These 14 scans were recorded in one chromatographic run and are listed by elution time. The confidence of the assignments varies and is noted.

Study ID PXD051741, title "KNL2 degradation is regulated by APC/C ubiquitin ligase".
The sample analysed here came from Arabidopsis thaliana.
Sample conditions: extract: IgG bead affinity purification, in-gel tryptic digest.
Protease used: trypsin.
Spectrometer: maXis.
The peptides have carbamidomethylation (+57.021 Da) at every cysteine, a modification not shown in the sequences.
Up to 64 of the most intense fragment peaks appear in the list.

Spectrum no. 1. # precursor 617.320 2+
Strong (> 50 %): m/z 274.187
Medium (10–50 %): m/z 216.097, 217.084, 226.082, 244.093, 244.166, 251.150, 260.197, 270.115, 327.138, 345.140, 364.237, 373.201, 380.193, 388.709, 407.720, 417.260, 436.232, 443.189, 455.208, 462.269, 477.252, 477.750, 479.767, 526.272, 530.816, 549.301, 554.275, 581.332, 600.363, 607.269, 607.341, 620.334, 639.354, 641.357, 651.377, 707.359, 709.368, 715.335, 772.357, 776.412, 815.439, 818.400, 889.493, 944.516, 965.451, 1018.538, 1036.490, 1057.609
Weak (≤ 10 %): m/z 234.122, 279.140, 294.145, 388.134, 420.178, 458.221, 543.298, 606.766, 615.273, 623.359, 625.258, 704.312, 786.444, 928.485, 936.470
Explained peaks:
m/z 274.187: y_2
m/z 526.272: y_4
m/z 639.354: y_5
m/z 776.412: y_6
m/z 388.709: y_6^2
m/z 889.493: y_7
m/z 1018.538: y_8
m/z 216.097: b_2
m/z 345.140: b_3
m/z 458.221: b_4
m/z 380.193: y_6-17^2
Peptide call: NTEIHLHDVR, confident, 99%
Chemical formula: C52H84N18O17 | Specificity: one end was not made by the enzyme

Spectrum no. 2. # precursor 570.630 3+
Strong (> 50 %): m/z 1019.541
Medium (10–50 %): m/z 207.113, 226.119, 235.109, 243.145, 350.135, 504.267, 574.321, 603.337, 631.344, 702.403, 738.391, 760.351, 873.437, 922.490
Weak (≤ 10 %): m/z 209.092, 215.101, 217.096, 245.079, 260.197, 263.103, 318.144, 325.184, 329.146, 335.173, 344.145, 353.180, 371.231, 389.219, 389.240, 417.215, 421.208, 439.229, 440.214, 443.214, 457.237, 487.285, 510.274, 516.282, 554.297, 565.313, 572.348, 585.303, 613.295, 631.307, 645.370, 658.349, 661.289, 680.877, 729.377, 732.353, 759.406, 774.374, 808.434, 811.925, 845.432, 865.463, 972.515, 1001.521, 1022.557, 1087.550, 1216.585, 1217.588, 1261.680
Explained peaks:
m/z 1261.680: y_9
m/z 631.344: y_9^2
m/z 680.877: y_10^2
m/z 738.391: y_11^2
m/z 235.109: b_2
m/z 350.135: b_3
m/z 217.096: b_2-18
m/z 207.113: a_2
Peptide call: AYDVLINFEQRWR, leaning, 70%

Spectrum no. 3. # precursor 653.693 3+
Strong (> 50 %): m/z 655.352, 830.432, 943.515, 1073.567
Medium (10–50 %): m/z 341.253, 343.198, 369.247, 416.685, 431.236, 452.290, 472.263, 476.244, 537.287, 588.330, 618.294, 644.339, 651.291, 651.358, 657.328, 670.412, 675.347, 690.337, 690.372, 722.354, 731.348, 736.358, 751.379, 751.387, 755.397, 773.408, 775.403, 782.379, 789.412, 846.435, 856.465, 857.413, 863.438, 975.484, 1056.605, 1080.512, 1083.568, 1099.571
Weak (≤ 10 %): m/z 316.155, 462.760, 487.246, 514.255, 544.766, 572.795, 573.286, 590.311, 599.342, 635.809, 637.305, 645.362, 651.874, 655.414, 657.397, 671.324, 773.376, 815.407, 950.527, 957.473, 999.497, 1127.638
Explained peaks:
m/z 675.347: y_5
m/z 863.438: y_7
m/z 1073.567: y_9
m/z 537.287: y_9^2
m/z 452.290: b_5
m/z 773.408: b_8
m/z 755.397: b_8-18
Peptide call: PVVVGYASLPLSTYIHSR, tentative, 45%

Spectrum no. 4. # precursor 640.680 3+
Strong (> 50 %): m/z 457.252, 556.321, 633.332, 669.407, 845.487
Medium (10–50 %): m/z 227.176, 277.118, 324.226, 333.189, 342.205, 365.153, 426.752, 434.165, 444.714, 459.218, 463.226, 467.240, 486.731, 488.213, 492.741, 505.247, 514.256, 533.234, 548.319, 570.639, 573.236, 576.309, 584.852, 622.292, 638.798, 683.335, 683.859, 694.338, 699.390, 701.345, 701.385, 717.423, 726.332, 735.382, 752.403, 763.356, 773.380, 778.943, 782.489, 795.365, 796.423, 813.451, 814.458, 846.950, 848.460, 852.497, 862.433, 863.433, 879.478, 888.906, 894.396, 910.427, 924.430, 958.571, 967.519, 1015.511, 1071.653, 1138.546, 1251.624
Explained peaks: no ion series assigned
Peptide call: unidentified

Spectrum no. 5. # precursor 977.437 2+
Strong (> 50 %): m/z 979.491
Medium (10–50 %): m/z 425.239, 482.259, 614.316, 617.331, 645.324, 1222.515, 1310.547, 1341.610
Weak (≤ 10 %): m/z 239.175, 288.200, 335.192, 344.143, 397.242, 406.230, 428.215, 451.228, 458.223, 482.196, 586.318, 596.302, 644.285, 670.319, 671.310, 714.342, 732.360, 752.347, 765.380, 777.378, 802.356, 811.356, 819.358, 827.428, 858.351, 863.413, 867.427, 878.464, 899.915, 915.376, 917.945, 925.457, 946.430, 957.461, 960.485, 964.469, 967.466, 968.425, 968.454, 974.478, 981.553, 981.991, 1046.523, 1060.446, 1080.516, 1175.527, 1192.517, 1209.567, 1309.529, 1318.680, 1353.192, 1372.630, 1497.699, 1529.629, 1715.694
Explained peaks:
m/z 752.347: y_6
m/z 1222.515: y_10
m/z 1529.629: y_13
m/z 1715.694: y_15
m/z 858.351: y_15^2
m/z 239.175: b_2
m/z 425.239: b_4
m/z 482.259: b_5
m/z 645.324: b_6
m/z 732.360: b_7
m/z 714.342: b_7-18
m/z 397.242: a_4
m/z 617.331: a_6
m/z 968.425: prec-18^2
Peptide call: [Delta:H(2)C(2)]-VLGEGYSPEDEEDM[Oxidation]TIK, tentative, 40%

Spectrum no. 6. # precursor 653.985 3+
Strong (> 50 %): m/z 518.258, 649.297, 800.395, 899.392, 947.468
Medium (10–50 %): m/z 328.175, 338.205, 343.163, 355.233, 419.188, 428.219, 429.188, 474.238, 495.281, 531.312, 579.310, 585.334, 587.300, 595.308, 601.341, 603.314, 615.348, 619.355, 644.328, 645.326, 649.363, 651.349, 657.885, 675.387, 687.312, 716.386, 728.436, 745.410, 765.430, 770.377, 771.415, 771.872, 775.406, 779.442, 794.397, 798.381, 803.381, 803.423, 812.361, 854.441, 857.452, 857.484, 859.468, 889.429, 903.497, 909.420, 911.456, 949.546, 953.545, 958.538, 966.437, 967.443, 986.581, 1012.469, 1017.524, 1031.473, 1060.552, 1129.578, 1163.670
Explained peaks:
m/z 419.188: y_3
m/z 518.258: y_4
m/z 649.297: y_5
m/z 812.361: y_6
m/z 899.392: y_7
m/z 1012.469: y_8
m/z 687.312: b_7
m/z 800.395: b_8
m/z 947.468: b_9
m/z 474.238: b_9^2
m/z 1060.552: b_10
m/z 1129.578: b_11-18
Peptide call: KGEPSGMLFLSYMVEDR via the M+1 peak, confident, 99%
Chemical formula: C86H135N21O27S2

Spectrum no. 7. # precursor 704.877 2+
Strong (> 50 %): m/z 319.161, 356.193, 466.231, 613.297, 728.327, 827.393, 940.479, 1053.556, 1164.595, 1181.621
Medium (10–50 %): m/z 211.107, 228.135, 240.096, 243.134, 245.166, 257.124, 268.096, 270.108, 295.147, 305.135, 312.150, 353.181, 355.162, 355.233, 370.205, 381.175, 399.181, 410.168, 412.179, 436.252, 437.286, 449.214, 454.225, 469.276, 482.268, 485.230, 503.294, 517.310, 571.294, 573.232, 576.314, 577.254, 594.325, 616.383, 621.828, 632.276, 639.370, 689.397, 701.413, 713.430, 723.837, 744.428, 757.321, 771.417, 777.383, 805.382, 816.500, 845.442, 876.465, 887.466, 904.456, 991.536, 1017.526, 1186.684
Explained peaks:
m/z 319.161: y_3
m/z 466.231: y_4
m/z 613.297: y_5
m/z 728.327: y_6
m/z 827.393: y_7
m/z 940.479: y_8
m/z 1053.556: y_9
m/z 1181.621: y_10
m/z 228.135: b_2
m/z 356.193: b_3
m/z 469.276: b_4
m/z 1164.595: y_10-17
m/z 211.107: b_2-17
m/z 257.124: internal-QQ
m/z 355.233: internal-QLL
m/z 410.168: internal-DFF
Peptide call: VQQLLVDFFN[Deamidated]GK, fairly confident, 95%
Chemical formula: C66H101N15O19

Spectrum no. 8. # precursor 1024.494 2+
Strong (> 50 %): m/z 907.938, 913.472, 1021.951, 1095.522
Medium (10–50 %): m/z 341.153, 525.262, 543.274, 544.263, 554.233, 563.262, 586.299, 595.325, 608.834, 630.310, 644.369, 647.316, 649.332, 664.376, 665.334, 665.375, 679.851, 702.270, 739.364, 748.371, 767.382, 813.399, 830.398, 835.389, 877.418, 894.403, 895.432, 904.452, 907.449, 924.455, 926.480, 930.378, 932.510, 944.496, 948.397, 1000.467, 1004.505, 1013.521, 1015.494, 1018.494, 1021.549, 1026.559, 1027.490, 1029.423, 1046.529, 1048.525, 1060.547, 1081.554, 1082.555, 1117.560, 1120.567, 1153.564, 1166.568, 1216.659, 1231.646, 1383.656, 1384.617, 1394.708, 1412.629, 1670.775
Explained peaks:
m/z 341.153: y_3
m/z 664.376: y_6
m/z 1153.564: y_11
m/z 1383.656: y_13
m/z 907.449: y_17^2
m/z 665.334: b_6
m/z 895.432: b_8
m/z 1384.617: b_13
m/z 647.316: b_6-18
m/z 748.371: b_7-18
m/z 877.418: b_8-18
m/z 1015.494: prec-18^2
Peptide call: SFPFSVTEGPDGYPLIHAN, leaning, 65%

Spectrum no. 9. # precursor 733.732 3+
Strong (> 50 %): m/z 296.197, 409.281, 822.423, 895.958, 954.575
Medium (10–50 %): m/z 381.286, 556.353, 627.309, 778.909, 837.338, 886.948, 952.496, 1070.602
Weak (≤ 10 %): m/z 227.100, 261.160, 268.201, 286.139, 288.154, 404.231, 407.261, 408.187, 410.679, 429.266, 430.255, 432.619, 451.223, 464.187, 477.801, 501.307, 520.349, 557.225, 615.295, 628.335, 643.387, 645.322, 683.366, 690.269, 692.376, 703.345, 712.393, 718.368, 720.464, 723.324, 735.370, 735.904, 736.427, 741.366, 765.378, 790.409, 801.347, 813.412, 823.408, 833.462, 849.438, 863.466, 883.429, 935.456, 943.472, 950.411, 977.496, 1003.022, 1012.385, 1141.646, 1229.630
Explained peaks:
m/z 407.261: y_3
m/z 520.349: y_4
m/z 720.464: y_6
m/z 429.266: y_7^2
m/z 954.575: y_8
m/z 778.909: y_14^2
m/z 822.423: y_15^2
m/z 895.958: y_16^2
m/z 952.496: y_17^2
m/z 296.197: b_3
m/z 409.281: b_4
m/z 556.353: b_5
m/z 643.387: b_6
m/z 683.366: y_12-17^2
m/z 813.412: y_15-18^2
m/z 886.948: y_16-18^2
m/z 712.393: b_7-18
m/z 268.201: a_3
m/z 381.286: a_4
m/z 261.160: internal-LF
Peptide call: [Delta:H(2)C(2)]-LGVLFSSSQNADPHSLLFIK, tentative, 40%

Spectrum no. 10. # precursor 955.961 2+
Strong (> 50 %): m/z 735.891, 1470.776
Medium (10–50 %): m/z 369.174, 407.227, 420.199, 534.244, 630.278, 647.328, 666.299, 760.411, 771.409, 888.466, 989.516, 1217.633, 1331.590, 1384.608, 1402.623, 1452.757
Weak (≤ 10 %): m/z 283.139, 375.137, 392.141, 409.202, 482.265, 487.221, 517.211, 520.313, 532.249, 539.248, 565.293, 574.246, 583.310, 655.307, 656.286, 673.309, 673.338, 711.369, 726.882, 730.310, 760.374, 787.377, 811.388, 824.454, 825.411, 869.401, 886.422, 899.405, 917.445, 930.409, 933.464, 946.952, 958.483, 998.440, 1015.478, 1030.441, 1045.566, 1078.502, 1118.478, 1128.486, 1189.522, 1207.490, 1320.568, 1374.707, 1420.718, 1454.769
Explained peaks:
m/z 407.227: y_3
m/z 520.313: y_4
m/z 1420.718: y_12
m/z 392.141: b_3
m/z 1207.490: b_10
m/z 1320.568: b_11
m/z 946.952: prec-18^2
Peptide call: [Acetyl]-FSDVSEEQGWIAIPYK, doubtful, 35%

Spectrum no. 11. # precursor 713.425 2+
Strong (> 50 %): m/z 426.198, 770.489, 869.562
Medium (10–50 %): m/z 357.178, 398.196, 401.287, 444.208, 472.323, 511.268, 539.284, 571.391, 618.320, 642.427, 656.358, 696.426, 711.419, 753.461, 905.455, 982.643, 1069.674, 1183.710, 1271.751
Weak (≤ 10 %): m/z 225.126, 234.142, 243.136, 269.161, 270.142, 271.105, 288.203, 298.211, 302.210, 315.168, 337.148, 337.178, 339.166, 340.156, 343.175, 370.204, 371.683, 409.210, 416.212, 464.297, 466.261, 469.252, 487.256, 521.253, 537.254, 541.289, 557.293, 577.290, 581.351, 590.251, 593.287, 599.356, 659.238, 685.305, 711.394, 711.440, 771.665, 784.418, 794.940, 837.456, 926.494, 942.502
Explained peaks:
m/z 288.203: y_2
m/z 401.287: y_3
m/z 472.323: y_4
m/z 571.391: y_5
m/z 642.427: y_6
m/z 770.489: y_7
m/z 869.562: y_8
m/z 982.643: y_9
m/z 1069.674: y_10
m/z 1183.710: y_11
m/z 243.136: b_2
m/z 357.178: b_3
m/z 444.208: b_4
m/z 557.293: b_5
m/z 656.358: b_6
m/z 784.418: b_7
m/z 753.461: y_7-17
m/z 225.126: b_2-18
m/z 339.166: b_3-18
m/z 340.156: b_3-17
m/z 426.198: b_4-18
m/z 539.284: b_5-18
m/z 837.456: b_8-18
m/z 416.212: a_4
m/z 298.211: internal-ALL
m/z 315.168: internal-NSL
Peptide call: [Acetyl]-LSNSLVQAVALLR, fairly confident, 90%
Chemical formula: C63H112N18O19

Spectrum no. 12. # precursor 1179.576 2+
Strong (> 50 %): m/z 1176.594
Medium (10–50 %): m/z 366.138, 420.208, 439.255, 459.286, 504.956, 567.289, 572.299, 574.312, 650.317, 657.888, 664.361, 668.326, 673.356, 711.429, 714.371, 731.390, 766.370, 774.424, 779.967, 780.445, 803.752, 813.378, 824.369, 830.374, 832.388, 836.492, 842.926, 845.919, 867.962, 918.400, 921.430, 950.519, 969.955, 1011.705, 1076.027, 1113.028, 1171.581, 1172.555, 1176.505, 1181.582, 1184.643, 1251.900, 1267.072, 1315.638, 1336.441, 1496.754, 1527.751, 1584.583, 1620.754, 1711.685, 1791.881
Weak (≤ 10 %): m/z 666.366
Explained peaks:
m/z 459.286: y_4
m/z 574.312: y_5
m/z 774.424: y_7
m/z 1527.751: y_14
m/z 845.919: y_15^2
m/z 1791.881: y_16
m/z 969.955: y_17^2
m/z 420.208: b_3
m/z 567.289: b_4
m/z 668.326: b_5
m/z 918.400: b_7
m/z 650.317: b_5-18
m/z 813.378: b_6-18
Peptide call: [Acetyl]-TYLFTYSSSYESLSLDQLAK, tentative, 40%

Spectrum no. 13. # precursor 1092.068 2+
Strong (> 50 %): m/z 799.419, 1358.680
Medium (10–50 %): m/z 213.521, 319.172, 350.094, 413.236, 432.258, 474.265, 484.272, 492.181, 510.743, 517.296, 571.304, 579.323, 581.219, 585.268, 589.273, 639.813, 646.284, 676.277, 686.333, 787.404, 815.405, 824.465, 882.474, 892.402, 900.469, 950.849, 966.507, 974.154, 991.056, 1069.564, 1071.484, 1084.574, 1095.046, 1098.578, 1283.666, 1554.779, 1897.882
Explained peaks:
m/z 319.172: y_3
m/z 432.258: y_4
m/z 579.323: y_5
m/z 1283.666: y_12
m/z 413.236: b_4
m/z 484.272: b_5
m/z 571.304: b_6
m/z 686.333: b_7
m/z 799.419: b_8
m/z 900.469: b_9
Peptide call: [Acetyl]-ASVLASDITSVGNSLFFLGSR, tentative, 40%

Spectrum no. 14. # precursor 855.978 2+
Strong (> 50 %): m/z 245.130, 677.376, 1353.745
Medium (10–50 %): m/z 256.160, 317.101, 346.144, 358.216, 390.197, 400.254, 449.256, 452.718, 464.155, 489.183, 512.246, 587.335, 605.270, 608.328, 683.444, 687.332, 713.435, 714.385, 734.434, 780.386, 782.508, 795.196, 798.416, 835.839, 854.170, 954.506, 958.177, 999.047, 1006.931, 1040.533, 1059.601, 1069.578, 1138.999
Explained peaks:
m/z 400.254: y_4
m/z 683.444: y_7
m/z 782.508: y_8
m/z 1353.745: y_13
m/z 677.376: y_13^2
m/z 245.130: b_2
m/z 358.216: b_3
m/z 798.416: b_7
m/z 780.386: b_7-18
m/z 346.144: internal-DMV
Peptide call: [Delta:H(2)C(2)]-FALPVEDMVLGLPVGK, tentative, 40%